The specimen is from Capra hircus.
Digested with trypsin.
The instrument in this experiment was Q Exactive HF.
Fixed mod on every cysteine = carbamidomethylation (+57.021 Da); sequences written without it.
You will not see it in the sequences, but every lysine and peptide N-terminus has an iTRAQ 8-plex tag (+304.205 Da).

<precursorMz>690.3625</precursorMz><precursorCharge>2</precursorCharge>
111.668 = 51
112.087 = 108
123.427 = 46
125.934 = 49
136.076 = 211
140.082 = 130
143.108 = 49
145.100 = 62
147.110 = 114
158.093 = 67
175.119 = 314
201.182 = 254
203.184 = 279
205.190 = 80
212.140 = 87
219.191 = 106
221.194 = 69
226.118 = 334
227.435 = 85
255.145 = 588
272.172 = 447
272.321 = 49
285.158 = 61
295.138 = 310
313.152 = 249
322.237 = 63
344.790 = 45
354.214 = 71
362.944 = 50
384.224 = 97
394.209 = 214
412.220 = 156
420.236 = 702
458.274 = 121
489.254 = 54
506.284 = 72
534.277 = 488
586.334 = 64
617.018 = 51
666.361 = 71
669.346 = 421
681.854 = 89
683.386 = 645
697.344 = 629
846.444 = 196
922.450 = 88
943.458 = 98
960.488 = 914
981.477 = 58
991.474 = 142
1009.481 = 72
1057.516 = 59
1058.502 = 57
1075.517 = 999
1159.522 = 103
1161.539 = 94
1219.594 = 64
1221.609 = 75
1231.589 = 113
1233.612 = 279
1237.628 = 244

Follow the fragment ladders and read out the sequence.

The precursor at m/z 690.3625 with charge 2+ has a neutral mass of 1378.710 Da.

With water plus a proton (19.018) as the starting point, the y ladder from the C-terminus reads:
y1 175.119: +156.101 = R
y2 272.172: +97.053 = P
y4 458.274: +186.102 = a gap that may be S + V (this step gives no order)
y5 586.334: +128.060 = Q
y6 683.386: +97.052 = P
y7 846.444: +163.058 = Y
y8 960.488: +114.044 = N
Whole peptide (MH+) minus the last y ion: 419.23 = D with the terminal +304.21

b ions, from the N-terminus, starting at a proton (1.007):
b1 420.236: +419.229 = D with the terminal +304.21
b2 534.277: +114.041 = N
b3 697.344: +163.067 = Y
b5 922.450: +225.106 = a gap that may be P + Q (this step gives no order)
b6 1009.481: +87.031 = S
Final b -> MH+ less water: 352.23 = residues not identified by this step

b 1009.481 plus y 272.172 differs from the neutral mass plus two protons by 99.07 = V

Peptide match DNYPQSVPR; calc. mass 1378.715 Da.

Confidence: 99%
Fragment assignments: 112.087 immonium R-NH3, 136.076 immonium Y, 158.093 y1-NH3, 175.119 y1, 226.118 internal PQ, 255.145 y2-NH3, 272.172 y2, 285.158 y5-NH3++, 295.138 internal PQS-H2O, 313.152 internal PQS, 354.214 y3-NH3, 412.220 internal PQSV, 420.236 b1, 458.274 y4, 506.284 a2, 534.277 b2, 586.334 y5, 666.361 y6-NH3, 669.346 a3, 681.854 precursor-NH3++, 683.386 y6, 697.344 b3, 846.444 y7, 922.450 b5, 943.458 y8-NH3, 960.488 y8, 991.474 b6-H2O, 1009.481 b6